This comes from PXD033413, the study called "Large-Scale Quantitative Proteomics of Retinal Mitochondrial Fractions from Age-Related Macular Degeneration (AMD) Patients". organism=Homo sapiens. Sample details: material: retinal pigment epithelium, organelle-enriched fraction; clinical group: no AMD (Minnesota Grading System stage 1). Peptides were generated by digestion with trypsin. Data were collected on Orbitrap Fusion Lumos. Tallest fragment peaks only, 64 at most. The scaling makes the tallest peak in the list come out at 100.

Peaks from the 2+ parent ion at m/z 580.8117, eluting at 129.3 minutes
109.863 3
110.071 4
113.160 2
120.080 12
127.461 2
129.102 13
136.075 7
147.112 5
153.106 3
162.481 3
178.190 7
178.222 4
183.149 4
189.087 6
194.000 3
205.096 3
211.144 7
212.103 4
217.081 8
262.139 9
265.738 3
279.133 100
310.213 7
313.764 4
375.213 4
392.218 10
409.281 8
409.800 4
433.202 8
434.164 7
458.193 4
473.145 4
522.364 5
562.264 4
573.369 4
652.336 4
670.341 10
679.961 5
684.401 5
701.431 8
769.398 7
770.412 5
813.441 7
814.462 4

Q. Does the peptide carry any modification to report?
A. No, none to report.

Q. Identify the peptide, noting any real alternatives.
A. SEGSPLVVLPY (0.98)

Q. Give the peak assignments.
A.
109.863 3 unassigned
110.071 4 unassigned
113.160 2 unassigned
120.080 12 unassigned
127.461 2 unassigned
129.102 13 unassigned
136.075 7 imm(Y)
147.112 5 unassigned
153.106 3 unassigned
162.481 3 unassigned
178.190 7 unassigned
178.222 4 unassigned
183.149 4 int PL-CO
189.087 6 a2
194.000 3 unassigned
205.096 3 unassigned
211.144 7 int PL
212.103 4 unassigned
217.081 8 b2
262.139 9 unassigned
265.738 3 unassigned
279.133 100 y2
310.213 7 int PLV
313.764 4 unassigned
375.213 4 unassigned
392.218 10 y3
409.281 8 int PLVV
409.800 4 unassigned
433.202 8 unassigned
434.164 7 unassigned
458.193 4 b5
473.145 4 unassigned
522.364 5 int PLVVL
562.264 4 unassigned
573.369 4 unassigned
652.336 4 b7-H2O
670.341 10 b7
679.961 5 unassigned
684.401 5 unassigned
701.431 8 unassigned
769.398 7 b8
770.412 5 unassigned
813.441 7 unassigned
814.462 4 unassigned

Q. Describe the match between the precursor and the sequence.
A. Expected m/z 580.8135; deviation -3.1 ppm.

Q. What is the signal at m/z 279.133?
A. m/z 279.133 represents y2, namely the last 2 residues (PY), charge 1+.